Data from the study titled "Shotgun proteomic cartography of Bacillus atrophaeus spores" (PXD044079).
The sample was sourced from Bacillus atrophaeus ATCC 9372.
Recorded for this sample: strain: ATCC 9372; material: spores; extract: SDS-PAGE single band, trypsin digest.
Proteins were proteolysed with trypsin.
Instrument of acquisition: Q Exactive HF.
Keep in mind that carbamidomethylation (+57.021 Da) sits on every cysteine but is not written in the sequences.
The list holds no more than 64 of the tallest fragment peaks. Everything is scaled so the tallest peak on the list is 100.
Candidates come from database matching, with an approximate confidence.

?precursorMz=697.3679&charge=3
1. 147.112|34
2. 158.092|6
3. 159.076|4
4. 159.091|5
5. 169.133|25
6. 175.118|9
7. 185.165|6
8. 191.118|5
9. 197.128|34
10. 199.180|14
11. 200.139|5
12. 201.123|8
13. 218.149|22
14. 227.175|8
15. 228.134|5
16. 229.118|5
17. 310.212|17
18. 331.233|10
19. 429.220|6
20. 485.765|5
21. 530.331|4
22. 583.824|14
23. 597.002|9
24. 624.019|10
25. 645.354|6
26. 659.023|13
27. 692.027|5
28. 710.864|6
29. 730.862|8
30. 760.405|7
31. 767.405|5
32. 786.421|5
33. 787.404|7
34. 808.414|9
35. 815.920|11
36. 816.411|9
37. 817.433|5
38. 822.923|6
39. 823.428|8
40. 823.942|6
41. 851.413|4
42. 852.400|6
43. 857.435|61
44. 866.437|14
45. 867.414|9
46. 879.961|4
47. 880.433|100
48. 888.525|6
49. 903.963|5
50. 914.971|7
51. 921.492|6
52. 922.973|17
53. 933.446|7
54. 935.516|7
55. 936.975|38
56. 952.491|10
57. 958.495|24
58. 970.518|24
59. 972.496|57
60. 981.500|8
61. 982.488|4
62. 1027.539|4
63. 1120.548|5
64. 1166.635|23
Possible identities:
  DADRLSFAGIEREIGELAK, 90%
Modifications: none
Molecular formula: C90H148N26O31
Backbone bonds with an ion: 10 of 18
From protein: Dihydrolipoyllysine-residue succinyltransferase component of 2-oxoglutarate dehydrogenase complex (BATR1942_08350, A0ABM5LXY8)
Taxon: Bacillus atrophaeus
Neutral mass: 2089.082 Da
Residues whose order the peaks leave open: A2-D3, R4-L5, S6-G9, I10-E13
Peak annotations:
1. 147.112|34 <y_1>
2. 158.092|6 <?>
3. 159.076|4 <a_2>
4. 159.091|5 <?>
5. 169.133|25 <?>
6. 175.118|9 <?>
7. 185.165|6 <?>
8. 191.118|5 <?>
9. 197.128|34 <?>
10. 199.180|14 <?>
11. 200.139|5 <y_2-18>
12. 201.123|8 <y_2-17>
13. 218.149|22 <y_2>
14. 227.175|8 <?>
15. 228.134|5 <?>
16. 229.118|5 <?>
17. 310.212|17 <?>
18. 331.233|10 <y_3>
19. 429.220|6 <?>
20. 485.765|5 <?>
21. 530.331|4 <?>
22. 583.824|14 <?>
23. 597.002|9 <y_16(3+)>
24. 624.019|10 <?>
25. 645.354|6 <?>
26. 659.023|13 <y_18(3+)>
27. 692.027|5 <?>
28. 710.864|6 <?>
29. 730.862|8 <b_13(2+)>
30. 760.405|7 <y_14(2+)>
31. 767.405|5 <?>
32. 786.421|5 <?>
33. 787.404|7 <b_14(2+)>
34. 808.414|9 <?>
35. 815.920|11 <b_15(2+)>
36. 816.411|9 <?>
37. 817.433|5 <?>
38. 822.923|6 <?>
39. 823.428|8 <?>
40. 823.942|6 <?>
41. 851.413|4 <?>
42. 852.400|6 <?>
43. 857.435|61 <?>
44. 866.437|14 <?>
45. 867.414|9 <?>
46. 879.961|4 <?>
47. 880.433|100 <b_16(2+)>
48. 888.525|6 <?>
49. 903.963|5 <?>
50. 914.971|7 <?>
51. 921.492|6 <?>
52. 922.973|17 <?>
53. 933.446|7 <b_9>
54. 935.516|7 <?>
55. 936.975|38 <b_17(2+)>
56. 952.491|10 <?>
57. 958.495|24 <?>
58. 970.518|24 <?>
59. 972.496|57 <b_18(2+)>
60. 981.500|8 <?>
61. 982.488|4 <?>
62. 1027.539|4 <y_9-17>
63. 1120.548|5 <?>
64. 1166.635|23 <?>